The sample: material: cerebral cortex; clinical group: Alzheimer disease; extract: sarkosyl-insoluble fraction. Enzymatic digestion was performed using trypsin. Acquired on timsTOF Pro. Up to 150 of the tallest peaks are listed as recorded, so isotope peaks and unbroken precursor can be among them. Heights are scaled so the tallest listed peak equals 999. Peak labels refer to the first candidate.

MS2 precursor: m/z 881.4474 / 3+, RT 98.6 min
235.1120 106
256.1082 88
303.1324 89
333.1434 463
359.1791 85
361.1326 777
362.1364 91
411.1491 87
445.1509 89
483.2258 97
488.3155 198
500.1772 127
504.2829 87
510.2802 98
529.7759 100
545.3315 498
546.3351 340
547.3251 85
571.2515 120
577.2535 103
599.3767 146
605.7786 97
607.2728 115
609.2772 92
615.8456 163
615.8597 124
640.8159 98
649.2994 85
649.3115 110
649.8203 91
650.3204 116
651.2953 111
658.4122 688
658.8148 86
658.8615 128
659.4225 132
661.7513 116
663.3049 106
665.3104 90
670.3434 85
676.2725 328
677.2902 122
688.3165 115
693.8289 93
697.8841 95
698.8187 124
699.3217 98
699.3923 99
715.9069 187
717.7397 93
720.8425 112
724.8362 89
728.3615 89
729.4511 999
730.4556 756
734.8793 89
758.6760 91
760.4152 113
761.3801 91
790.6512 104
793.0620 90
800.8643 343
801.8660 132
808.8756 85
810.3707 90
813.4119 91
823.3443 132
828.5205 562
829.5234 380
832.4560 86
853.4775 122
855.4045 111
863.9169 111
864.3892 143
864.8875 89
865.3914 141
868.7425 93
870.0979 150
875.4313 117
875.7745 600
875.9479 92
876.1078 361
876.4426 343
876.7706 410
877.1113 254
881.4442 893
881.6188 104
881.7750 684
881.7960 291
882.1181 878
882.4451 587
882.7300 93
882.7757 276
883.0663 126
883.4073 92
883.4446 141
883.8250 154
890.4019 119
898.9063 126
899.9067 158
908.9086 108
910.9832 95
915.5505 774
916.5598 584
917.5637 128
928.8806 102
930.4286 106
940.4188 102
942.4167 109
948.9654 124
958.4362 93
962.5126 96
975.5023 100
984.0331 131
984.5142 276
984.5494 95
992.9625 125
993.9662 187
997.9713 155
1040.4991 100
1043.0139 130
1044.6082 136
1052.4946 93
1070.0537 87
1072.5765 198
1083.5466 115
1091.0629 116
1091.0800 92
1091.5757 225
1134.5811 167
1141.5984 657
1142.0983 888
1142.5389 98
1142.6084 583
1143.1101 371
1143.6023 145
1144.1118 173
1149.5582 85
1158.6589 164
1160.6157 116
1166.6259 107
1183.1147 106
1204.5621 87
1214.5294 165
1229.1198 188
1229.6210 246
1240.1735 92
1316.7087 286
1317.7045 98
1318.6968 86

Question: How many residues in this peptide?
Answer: Residues: 23.

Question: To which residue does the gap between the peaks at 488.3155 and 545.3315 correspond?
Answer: Subtraction gives 57.0160, which matches the residue mass of glycine (G) (57.0215).

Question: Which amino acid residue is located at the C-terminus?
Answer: That is lysine (K).

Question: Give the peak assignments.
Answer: y4 (488.3155), y5 (545.3315), y6 (658.4122), y7 (729.4511), y8 (828.5205), y9 (915.5505), y11 (1158.6589), y13 (1316.7087), y13^2 (658.8615), y18^2 (984.0331), y20^2 (1091.0800), y21^2 (1141.5984), b2 (361.1326), b5 (676.2725), b6 (823.3443), b9^2 (607.2728), b14^2 (864.3892), b17^2 (992.9625), b20^2 (1142.5389), y18-NH3^2 (975.5023), b11-NH3^2 (698.8187), b15-H2O^2 (898.9063), b18-H2O^2 (1040.4991), a2 (333.1434), precursor-H2O^3 (875.4313), precursor-NH3^3 (875.7745), precursor^3 (881.4442), int(DKFI) (504.2829), b2 iso1 (362.1364), y5 iso1 (546.3351), b11-NH3^2 iso1 (699.3217), y7 iso1 (730.4556), y8 iso1 (829.5234), b14^2 iso1 (864.8875), b14^2 iso2 (865.3914), precursor-NH3^3 iso1 (876.1078), precursor-NH3^3 iso2 (876.4426), precursor-NH3^3 iso3 (876.7706), precursor^3 iso1 (881.7750), y9 iso1 (916.5598), y9 iso2 (917.5637), y20^2 iso1 (1091.5757), y21^2 iso1 (1142.0983), y21^2 iso2 (1142.6084), y21^2 iso3 (1143.1101), y13 iso1 (1317.7045), y13 iso2 (1318.6968)

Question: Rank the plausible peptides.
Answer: WC(pam)TDVFDKFISADQSVALGELVK
Reliability: 99%
Alternatives: -

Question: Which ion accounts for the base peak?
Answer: The peak at m/z 729.4511 is y7: the last 7 residues (ALGELVK), charge 1+.

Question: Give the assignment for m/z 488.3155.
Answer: Identity of m/z 488.3155: y4 - the last 4 residues (ELVK), charge 1+.

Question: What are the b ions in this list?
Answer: b2, b5, b6, b9, b14, b17 and b20.

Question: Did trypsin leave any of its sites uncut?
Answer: Cleavage was missed after K8, for a total of 1.